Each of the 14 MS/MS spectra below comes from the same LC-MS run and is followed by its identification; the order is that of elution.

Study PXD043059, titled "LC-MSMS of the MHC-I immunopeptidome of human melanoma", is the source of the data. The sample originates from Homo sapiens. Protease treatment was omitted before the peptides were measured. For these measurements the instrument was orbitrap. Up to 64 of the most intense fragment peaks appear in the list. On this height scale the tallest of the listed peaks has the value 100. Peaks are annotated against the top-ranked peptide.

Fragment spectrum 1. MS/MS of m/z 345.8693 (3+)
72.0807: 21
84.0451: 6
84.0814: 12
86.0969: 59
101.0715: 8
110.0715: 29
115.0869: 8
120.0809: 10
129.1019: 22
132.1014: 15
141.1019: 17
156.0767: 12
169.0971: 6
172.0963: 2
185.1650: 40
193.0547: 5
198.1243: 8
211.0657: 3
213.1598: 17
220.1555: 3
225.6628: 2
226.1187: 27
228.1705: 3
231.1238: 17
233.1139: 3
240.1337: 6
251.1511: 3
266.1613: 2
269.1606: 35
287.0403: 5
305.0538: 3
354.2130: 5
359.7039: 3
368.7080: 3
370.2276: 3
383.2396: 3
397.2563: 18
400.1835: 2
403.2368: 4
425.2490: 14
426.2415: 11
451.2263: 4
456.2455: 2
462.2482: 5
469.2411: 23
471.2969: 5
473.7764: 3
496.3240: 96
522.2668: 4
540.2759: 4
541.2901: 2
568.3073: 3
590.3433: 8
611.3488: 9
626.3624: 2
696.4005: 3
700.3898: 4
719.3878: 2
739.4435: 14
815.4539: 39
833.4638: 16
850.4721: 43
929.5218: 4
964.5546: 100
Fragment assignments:
y1+: 132.1014
y2+: 269.1606
y3+: 397.2563
y4+: 496.3240
y5+: 611.3488
y6+: 739.4435
y6++: 370.2276
y8+: 964.5546
b2+: 169.0971
b4+: 425.2490
b5+: 540.2759
y2-H2O+: 251.1511
y7-NH3+: 850.4721
y8-H2O++: 473.7764
b5-H2O+: 522.2668
a2+: 141.1019
internal PQ-CO: 198.1243
internal PQ: 226.1187
internal VK: 228.1705
internal KH: 266.1613
internal PQK: 354.2130
internal PQKD: 469.2411
internal PQKDV: 568.3073
internal PQKDVK: 696.4005
imm(V): 72.0807
imm(Q-NH3): 84.0451
imm(K-NH3): 84.0814
imm(L/I): 86.0969
imm(Q): 101.0715
imm(H): 110.0715
Candidate peptides:
- APQKDVKHL (0.99)
Source protein: Trifunctional enzyme subunit alpha, mitochondrial (HADHA, P40939) | Location: 356-364

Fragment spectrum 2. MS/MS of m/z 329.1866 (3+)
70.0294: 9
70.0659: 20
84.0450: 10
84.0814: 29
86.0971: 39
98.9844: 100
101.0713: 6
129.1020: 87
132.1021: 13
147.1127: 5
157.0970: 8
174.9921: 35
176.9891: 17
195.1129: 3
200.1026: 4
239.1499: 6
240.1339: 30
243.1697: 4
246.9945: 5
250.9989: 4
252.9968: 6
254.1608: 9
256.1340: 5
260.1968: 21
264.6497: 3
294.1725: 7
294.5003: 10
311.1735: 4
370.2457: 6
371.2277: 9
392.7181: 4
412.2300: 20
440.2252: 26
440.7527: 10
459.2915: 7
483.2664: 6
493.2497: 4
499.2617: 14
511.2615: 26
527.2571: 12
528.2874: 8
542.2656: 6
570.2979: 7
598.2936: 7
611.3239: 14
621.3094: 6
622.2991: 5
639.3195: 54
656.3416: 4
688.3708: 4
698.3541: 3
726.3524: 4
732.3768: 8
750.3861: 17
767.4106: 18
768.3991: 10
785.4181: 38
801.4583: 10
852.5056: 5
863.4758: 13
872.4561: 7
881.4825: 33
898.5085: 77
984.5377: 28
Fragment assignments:
y1+: 132.1021
y2+: 260.1968
y4+: 459.2915
y7+: 801.4583
y8+: 898.5085
b5+: 527.2571
b6+: 598.2936
b7+: 726.3524
y2-NH3+: 243.1697
y3-H2O+: 370.2457
y3-NH3+: 371.2277
y7-NH3++: 392.7181
y8-NH3+: 881.4825
y8-H2O++: 440.7527
a2+: 157.0970
a5+: 499.2617
a6+: 570.2979
a7+: 698.3541
internal PRGE: 440.2252
internal PRGEA: 511.2615
internal PRGEAQ: 639.3195
imm(P): 70.0659
imm(E-H2O): 84.0450
imm(K-NH3): 84.0814
imm(L/I): 86.0971
imm(Q): 101.0713
Candidate peptides:
- SPRGEAQKL (0.99)
Source protein: Msx2-interacting protein (SPEN, Q96T58) | Location: 1857-1865

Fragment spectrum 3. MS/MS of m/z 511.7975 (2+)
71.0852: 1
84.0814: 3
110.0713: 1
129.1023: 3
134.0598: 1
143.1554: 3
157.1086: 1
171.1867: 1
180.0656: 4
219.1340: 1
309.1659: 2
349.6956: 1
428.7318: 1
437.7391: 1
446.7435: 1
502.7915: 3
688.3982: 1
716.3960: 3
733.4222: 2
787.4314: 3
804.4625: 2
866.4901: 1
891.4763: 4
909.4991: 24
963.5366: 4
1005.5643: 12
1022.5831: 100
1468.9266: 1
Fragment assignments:
y2+: 219.1340
y8+: 866.4901
b6+: 733.4222
b7+: 804.4625
b8+: 891.4763
b5-NH3++: 309.1659
b6-NH3+: 716.3960
b7-NH3+: 787.4314
b8-NH3++: 437.7391
parent-H2O++: 502.7915
parent+: 1022.5831
imm(H): 110.0713
Candidate peptides:
- RPRHSVASL (0.90)
Source protein: Lysine-specific demethylase 5A (KDM5A, P29375) | Location: 966-974

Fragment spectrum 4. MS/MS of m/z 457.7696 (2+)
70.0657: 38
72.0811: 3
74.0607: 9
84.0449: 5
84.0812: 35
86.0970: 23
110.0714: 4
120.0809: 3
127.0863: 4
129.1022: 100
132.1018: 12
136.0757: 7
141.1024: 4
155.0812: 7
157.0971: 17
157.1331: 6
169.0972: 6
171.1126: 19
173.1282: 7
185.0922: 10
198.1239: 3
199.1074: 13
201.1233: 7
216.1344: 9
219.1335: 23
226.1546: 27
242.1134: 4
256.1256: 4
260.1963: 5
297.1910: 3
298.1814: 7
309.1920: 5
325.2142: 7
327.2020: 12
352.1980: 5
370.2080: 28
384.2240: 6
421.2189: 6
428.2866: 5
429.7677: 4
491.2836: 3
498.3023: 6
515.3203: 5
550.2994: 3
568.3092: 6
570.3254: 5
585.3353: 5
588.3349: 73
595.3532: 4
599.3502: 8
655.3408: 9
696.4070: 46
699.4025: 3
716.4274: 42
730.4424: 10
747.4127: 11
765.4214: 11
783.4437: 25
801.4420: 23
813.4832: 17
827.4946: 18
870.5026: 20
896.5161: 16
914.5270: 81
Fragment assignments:
y1+: 132.1018
y2+: 219.1335
y5+: 491.2836
y6+: 588.3349
y7+: 716.4274
y8+: 813.4832
b2+: 199.1074
b3+: 327.2020
b6+: 568.3092
b7+: 696.4070
y2-H2O+: 201.1233
y6-H2O+: 570.3254
y7-NH3+: 699.4025
b3-H2O+: 309.1920
b6-H2O+: 550.2994
b8-H2O+: 765.4214
a1+: 74.0607
a2+: 171.1126
parent+: 914.5270
internal PG-CO: 127.0863
internal PG: 155.0812
internal SK-H2O: 198.1239
internal SK: 216.1344
internal PK: 226.1546
internal PGS: 242.1134
internal KPGS: 370.2080
internal PKPGSK: 595.3532
imm(P): 70.0657
imm(K-NH3): 84.0812
imm(L/I): 86.0970
Candidate peptides:
- TPKPGSKSL (0.99)
Source protein: Regulating synaptic membrane exocytosis protein 3 (RIMS3, Q9UJD0) | Location: 182-190

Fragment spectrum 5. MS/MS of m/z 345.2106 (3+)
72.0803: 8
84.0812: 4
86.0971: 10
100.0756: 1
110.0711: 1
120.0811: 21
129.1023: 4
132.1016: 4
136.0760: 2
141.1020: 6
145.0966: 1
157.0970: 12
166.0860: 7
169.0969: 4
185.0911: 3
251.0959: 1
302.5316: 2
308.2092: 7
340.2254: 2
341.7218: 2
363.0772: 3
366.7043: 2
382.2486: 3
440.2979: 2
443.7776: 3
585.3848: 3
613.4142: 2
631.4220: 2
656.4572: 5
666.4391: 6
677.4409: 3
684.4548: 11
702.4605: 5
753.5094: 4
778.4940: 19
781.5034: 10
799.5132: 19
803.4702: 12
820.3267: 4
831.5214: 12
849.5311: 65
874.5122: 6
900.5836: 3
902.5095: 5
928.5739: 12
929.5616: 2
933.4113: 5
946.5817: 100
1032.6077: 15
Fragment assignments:
y1+: 166.0860
y5+: 677.4409
y6+: 778.4940
y7+: 849.5311
y8+: 946.5817
b2+: 185.0911
y7-H2O+: 831.5214
y8-H2O+: 928.5739
y8-NH3+: 929.5616
a2+: 157.0970
internal PA-CO: 141.1020
internal PA: 169.0969
imm(V): 72.0803
imm(K-NH3): 84.0812
imm(F): 120.0811
Candidate peptides:
- SPATKRKVF (0.99)
Source protein: Kelch-like protein 24 (KLHL24, Q6TFL4) | Location: 19-27

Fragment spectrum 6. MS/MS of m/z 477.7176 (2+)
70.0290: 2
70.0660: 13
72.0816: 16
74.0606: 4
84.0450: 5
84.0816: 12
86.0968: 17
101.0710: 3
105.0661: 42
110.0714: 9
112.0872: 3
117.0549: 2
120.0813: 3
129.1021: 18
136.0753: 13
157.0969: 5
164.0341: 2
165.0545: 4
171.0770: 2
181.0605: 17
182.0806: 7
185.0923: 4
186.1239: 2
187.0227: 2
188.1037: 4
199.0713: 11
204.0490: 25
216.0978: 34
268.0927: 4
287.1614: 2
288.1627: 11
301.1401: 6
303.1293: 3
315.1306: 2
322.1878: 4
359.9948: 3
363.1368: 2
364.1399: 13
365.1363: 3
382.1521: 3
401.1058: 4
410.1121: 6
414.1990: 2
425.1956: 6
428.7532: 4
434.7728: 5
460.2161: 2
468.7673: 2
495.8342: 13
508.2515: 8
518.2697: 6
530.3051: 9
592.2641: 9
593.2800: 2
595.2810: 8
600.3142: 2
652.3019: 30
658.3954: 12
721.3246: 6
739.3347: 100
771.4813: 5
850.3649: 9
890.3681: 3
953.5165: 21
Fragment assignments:
y2+: 322.1878
y4+: 508.2515
y5+: 595.2810
y6+: 652.3019
y7+: 739.3347
b2+: 216.0978
b3+: 303.1293
y7-H2O+: 721.3246
y8-NH3+: 850.3649
y8-H2O++: 425.1956
b2-NH3+: 199.0713
a2+: 188.1037
imm(E-H2O): 84.0450
imm(Q): 101.0710
imm(R-NH3): 112.0872
imm(F): 120.0813
Candidate peptides:
- SQSGSGERF (0.99)
Source protein: Mitogen-activated protein kinase kinase kinase kinase 4 (MAP4K4, O95819) | Location: 696-704

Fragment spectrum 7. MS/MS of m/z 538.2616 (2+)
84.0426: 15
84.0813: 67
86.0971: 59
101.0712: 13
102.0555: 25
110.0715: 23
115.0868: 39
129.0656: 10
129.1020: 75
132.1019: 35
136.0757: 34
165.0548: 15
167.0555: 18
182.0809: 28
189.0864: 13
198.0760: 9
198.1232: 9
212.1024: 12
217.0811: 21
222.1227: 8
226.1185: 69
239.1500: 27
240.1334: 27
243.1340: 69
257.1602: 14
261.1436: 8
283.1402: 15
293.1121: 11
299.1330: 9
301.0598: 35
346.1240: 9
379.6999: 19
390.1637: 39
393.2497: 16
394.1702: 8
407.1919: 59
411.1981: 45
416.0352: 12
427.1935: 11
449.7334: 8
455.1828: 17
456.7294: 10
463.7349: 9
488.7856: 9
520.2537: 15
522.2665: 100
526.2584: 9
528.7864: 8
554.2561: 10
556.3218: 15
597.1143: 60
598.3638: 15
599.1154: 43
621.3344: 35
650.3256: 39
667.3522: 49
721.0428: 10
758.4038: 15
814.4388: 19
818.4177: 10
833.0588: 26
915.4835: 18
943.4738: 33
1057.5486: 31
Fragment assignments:
y1+: 182.0809
y4+: 522.2665
y5+: 621.3344
y6++: 379.6999
b2+: 189.0864
b4+: 455.1828
b5+: 554.2561
a4+: 427.1935
a5+: 526.2584
imm(E): 102.0555
imm(H): 110.0715
imm(Y): 136.0757
Candidate peptides:
- TSEHVPSRY (0.99)
Source protein: Alpha/beta-tubulin-N-acetyltransferase 9 (NAT9, Q9BTE0) | Location: 20-28

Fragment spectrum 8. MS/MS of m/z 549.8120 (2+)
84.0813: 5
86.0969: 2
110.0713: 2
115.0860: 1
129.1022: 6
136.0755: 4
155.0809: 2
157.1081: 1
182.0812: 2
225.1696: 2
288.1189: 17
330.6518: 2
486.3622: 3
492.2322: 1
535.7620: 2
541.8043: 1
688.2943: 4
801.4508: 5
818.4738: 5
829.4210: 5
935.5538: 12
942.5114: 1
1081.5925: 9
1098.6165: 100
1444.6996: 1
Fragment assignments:
y1+: 182.0812
y7+: 829.4210
y8+: 942.5114
b7+: 818.4738
b7-NH3+: 801.4508
parent+: 1098.6165
imm(L/I): 86.0969
imm(H): 110.0713
imm(Y): 136.0755
Candidate peptides:
- RLPTHGRVY (0.90)
Source protein: Inactive tyrosine-protein kinase 7 (PTK7, Q13308) | Location: 362-370

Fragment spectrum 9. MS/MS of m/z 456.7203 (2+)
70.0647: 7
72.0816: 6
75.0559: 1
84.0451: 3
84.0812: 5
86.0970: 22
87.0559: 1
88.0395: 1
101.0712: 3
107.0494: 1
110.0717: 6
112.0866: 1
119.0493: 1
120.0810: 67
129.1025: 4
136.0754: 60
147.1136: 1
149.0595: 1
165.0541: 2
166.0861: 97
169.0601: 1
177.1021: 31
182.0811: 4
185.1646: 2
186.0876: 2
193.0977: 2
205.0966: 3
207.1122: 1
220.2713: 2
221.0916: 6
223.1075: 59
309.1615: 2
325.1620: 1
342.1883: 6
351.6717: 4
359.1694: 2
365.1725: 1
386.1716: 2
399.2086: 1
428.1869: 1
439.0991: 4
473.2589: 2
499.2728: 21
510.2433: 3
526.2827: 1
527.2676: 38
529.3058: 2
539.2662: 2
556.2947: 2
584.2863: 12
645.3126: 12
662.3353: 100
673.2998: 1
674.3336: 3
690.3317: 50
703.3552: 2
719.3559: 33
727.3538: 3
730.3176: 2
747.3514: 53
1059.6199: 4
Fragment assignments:
y1+: 166.0861
y2+: 223.1075
y3+: 386.1716
y7+: 727.3538
b2+: 186.0876
b3+: 342.1883
b4+: 399.2086
b6+: 527.2676
b7+: 690.3317
b8+: 747.3514
y2-H2O+: 205.0966
b2-NH3+: 169.0601
b3-NH3+: 325.1620
b6-NH3+: 510.2433
b7-NH3+: 673.2998
b8-H2O++: 365.1725
a6+: 499.2728
a7+: 662.3353
a8+: 719.3559
internal YG-CO: 193.0977
internal YG: 221.0916
imm(Q-NH3): 84.0451
imm(Q): 101.0712
imm(R-NH3): 112.0866
imm(F): 120.0810
imm(Y): 136.0754
Candidate peptides:
- GQRGGAYGF (0.99)
Source protein: Disheveled-associated activator of morphogenesis 2 (DAAM2, Q86T65) | Location: 812-820

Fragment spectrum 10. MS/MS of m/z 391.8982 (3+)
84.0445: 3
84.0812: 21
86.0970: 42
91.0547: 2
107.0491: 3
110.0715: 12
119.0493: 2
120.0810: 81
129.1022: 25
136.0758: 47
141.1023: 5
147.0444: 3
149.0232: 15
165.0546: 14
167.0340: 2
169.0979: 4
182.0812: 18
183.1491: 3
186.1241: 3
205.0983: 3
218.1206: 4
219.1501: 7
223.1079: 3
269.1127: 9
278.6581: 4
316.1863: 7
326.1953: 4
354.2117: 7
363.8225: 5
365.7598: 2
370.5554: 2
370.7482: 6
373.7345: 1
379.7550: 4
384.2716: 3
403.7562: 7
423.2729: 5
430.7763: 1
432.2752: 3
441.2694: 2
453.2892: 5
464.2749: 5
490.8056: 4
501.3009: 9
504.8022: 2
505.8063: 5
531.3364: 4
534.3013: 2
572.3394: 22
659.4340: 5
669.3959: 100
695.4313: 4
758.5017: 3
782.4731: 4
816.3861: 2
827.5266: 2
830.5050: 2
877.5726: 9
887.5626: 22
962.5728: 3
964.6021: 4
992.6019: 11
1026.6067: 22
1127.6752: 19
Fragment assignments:
y1+: 182.0812
y2+: 269.1127
y7++: 464.2749
y8+: 1026.6067
b4+: 531.3364
b6++: 403.7562
b7++: 453.2892
b8+: 992.6019
y8-H2O++: 504.8022
b7-H2O+: 887.5626
a2+: 219.1501
a8+: 964.6021
internal VRK: 384.2716
imm(K-NH3): 84.0812
imm(F): 120.0810
imm(Y): 136.0758
Candidate peptides:
- FVRKFKVSY (0.99)
Source protein: Neuropilin-2 (NRP2, O60462) | Location: 520-528

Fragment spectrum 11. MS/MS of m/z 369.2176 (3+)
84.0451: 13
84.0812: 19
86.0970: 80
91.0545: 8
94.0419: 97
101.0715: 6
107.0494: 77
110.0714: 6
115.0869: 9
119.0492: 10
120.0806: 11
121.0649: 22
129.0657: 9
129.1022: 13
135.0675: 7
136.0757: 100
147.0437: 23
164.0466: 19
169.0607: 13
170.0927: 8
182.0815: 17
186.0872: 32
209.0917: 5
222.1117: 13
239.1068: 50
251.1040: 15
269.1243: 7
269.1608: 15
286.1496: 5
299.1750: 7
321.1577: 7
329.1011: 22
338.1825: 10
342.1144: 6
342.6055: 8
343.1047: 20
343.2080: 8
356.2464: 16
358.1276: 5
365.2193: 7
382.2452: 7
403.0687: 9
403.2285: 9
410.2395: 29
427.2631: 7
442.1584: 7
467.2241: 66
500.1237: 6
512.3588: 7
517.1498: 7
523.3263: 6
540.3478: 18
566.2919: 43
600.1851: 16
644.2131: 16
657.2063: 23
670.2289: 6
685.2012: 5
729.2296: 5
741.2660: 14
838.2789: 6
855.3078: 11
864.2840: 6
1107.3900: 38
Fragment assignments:
y1+: 182.0815
y2+: 338.1825
y3+: 467.2241
y4+: 566.2919
b4+: 427.2631
b5+: 540.3478
y2-NH3+: 321.1577
b4-NH3+: 410.2395
b5-NH3+: 523.3263
imm(E-H2O): 84.0451
imm(K-NH3): 84.0812
imm(L/I): 86.0970
imm(Y): 136.0757
Candidate peptides:
- KLANIVERY (0.99)
Source protein: E3 ubiquitin-protein ligase TRIM62 (TRIM62, Q9BVG3) | Location: 67-75

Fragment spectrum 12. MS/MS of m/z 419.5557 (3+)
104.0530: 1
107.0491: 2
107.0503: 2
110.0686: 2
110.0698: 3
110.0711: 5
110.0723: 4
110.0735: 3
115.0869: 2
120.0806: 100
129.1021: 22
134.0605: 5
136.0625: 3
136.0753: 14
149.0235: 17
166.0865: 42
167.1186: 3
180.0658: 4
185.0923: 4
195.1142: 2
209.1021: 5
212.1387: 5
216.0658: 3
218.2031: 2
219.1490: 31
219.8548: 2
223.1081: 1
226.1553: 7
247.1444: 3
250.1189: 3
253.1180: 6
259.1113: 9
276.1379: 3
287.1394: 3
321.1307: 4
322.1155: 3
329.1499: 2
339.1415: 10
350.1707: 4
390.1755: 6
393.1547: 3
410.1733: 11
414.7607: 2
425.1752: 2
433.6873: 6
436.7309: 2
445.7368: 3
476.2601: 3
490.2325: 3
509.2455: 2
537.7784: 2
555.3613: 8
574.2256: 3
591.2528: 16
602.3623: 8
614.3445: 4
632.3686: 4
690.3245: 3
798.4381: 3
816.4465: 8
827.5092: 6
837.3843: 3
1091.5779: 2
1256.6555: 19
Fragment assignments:
y1+: 166.0865
y2+: 253.1180
y3+: 350.1707
b2+: 276.1379
b9+: 1091.5779
b2-CH4SO+: 212.1387
b2-NH3+: 259.1113
b7-NH3++: 445.7368
b9-NH3++: 537.7784
parent+: 1256.6555
imm(M): 104.0530
imm(F): 120.0806
Candidate peptides:
- KM(ox)PKFKMPSF (0.85)
Source protein: Protein AHNAK2 (AHNAK2, Q8IVF2)

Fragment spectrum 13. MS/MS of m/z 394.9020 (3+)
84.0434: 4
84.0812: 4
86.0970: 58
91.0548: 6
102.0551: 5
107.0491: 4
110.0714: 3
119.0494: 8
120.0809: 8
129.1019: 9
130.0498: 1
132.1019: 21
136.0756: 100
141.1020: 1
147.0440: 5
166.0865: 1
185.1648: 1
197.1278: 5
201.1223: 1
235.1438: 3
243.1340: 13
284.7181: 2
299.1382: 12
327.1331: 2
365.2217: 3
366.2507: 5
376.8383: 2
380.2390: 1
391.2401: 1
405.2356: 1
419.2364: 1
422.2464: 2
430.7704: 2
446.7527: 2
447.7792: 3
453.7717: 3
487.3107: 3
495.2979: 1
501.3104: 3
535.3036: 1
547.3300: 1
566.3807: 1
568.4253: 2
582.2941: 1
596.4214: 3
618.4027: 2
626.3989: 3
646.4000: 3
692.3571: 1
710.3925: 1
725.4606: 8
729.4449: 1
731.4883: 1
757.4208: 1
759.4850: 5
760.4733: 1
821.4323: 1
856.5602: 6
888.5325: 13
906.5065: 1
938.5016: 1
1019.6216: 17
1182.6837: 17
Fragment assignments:
y1+: 132.1019
y7+: 856.5602
y8+: 1019.6216
b2+: 327.1331
b4+: 582.2941
b5+: 710.3925
b6++: 405.2356
y2-H2O+: 243.1340
y8-H2O++: 501.3104
a2+: 299.1382
parent+: 1182.6837
internal YVR: 419.2364
internal YVRK: 547.3300
imm(E-H2O): 84.0434
imm(K-NH3): 84.0812
imm(L/I): 86.0970
imm(E): 102.0551
imm(Y): 136.0756
Candidate peptides:
- YYVRKVLEL (0.99)
Source protein: Protein bicaudal D homolog 2 (BICD2, Q8TD16) | Location: 113-121

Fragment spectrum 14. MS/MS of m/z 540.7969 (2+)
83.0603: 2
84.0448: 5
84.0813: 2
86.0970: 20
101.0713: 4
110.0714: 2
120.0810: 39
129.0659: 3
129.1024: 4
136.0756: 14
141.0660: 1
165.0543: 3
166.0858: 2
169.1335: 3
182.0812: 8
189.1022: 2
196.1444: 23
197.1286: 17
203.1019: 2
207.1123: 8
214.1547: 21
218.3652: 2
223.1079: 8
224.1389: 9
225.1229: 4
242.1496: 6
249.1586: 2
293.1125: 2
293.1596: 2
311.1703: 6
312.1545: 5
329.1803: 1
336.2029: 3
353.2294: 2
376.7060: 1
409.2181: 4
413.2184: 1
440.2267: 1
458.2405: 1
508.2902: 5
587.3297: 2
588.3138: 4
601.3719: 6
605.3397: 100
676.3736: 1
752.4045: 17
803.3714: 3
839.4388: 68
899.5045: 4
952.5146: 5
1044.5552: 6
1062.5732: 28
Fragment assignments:
y1+: 182.0812
y3+: 409.2181
y4+: 508.2902
y5+: 605.3397
y6+: 752.4045
y6++: 376.7060
y7+: 839.4388
y8+: 952.5146
b2+: 242.1496
b3+: 329.1803
b8+: 899.5045
y5-NH3+: 588.3138
b2-H2O+: 224.1389
b2-NH3+: 225.1229
b3-H2O+: 311.1703
b3-NH3+: 312.1545
b4-H2O+: 458.2405
a1+: 101.0713
a2+: 214.1547
internal PV-CO: 169.1335
internal PV: 197.1286
internal PVR: 353.2294
imm(Q-NH3): 84.0448
imm(L/I): 86.0970
imm(F): 120.0810
imm(Y): 136.0756
Candidate peptides:
- QLSFPVRAY (0.99)
Source protein: Membrane-bound transcription factor site-2 protease (MBTPS2, O43462) | Location: 317-325